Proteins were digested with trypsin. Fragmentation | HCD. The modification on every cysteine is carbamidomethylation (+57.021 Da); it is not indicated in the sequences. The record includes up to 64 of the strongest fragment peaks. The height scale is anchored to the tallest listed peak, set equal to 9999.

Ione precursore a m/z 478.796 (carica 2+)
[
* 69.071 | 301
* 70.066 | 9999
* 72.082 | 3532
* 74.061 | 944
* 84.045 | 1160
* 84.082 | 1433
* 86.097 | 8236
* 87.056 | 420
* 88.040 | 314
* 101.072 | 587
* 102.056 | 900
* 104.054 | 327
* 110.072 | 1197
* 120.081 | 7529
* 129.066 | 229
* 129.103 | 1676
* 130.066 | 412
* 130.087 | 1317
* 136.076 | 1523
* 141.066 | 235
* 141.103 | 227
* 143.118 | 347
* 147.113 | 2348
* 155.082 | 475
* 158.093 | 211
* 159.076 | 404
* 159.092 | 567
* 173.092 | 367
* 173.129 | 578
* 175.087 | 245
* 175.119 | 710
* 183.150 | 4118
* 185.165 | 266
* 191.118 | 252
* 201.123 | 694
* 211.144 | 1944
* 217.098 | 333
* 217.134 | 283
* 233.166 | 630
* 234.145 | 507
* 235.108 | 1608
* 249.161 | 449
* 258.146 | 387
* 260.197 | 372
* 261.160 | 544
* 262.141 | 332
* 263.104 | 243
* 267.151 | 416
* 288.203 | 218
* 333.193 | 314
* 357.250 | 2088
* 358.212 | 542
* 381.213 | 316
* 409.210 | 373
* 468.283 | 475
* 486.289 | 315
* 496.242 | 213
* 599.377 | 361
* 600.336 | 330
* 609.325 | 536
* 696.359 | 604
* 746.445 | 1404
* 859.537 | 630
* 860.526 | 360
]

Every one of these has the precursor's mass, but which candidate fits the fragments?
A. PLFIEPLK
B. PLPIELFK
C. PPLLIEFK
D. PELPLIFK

Option A, PLFIEPLK. b and y ions matched to peaks: 10 for A, 4 for B, 2 for C and 2 for D.

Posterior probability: 99%
Peak annotations: 70.07 = immonium P | 84.05 = immonium E-H2O | 84.08 = immonium K-NH3 | 86.10 = immonium L/I | 102.06 = immonium E | 120.08 = immonium F | 129.10 = y1-H2O | 130.09 = y1-NH3 | 147.11 = y1 | 183.15 = a2 | 211.14 = b2 | 233.17 = int. LF-CO | 260.20 = y2 | 261.16 = int. LF | 357.25 = y3 | 358.21 = b3 | 468.28 = y4-H2O | 486.29 = y4 | 599.38 = y5 | 600.34 = b5 | 746.45 = y6 | 859.54 = y7